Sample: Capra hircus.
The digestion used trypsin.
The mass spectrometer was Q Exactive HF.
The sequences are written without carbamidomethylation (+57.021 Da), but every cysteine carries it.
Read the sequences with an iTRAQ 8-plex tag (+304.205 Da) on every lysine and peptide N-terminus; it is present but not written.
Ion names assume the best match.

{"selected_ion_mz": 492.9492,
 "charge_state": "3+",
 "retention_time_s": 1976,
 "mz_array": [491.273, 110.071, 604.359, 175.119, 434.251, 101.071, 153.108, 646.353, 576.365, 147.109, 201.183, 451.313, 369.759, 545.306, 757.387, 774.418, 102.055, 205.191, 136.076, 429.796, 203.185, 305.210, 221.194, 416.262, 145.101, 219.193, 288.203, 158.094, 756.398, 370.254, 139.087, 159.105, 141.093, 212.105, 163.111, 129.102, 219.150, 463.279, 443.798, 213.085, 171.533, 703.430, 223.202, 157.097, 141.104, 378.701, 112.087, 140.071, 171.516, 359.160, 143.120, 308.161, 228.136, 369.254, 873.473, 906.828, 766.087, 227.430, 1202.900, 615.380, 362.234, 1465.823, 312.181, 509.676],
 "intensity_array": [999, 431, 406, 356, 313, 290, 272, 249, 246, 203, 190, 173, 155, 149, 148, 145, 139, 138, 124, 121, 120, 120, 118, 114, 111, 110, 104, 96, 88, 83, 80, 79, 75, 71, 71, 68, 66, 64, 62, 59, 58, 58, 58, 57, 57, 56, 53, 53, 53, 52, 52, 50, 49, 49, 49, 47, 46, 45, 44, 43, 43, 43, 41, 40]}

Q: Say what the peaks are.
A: 491.273 (b2), 604.359 (b3), 175.119 (y1), 434.251 (b1), 101.071 (immonium Q), 646.353 (y5), 576.365 (a3), 545.306 (y4), 757.387 (y6-NH3), 774.418 (y6), 102.055 (immonium E), 416.262 (y3), 288.203 (y2), 158.094 (y1-NH3), 756.398 (y6-H2O), 463.279 (a2), 703.430 (b4), 378.701 (y6-H2O²⁺), 112.087 (immonium R-NH3), 228.136 (internal VQ), 873.473 (y7)

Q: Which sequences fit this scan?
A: EGIVQTEQIR (confidence 99%)

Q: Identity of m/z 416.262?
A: m/z 416.262 is labelled y3, which refers to the last 3 residues (QIR), charge 1+.

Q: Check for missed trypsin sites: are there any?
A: Missed sites: 0.

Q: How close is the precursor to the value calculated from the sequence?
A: The m/z calculates to 492.9490, so the error is +0.5 ppm.

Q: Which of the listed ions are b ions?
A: b1, b2, b3 and b4.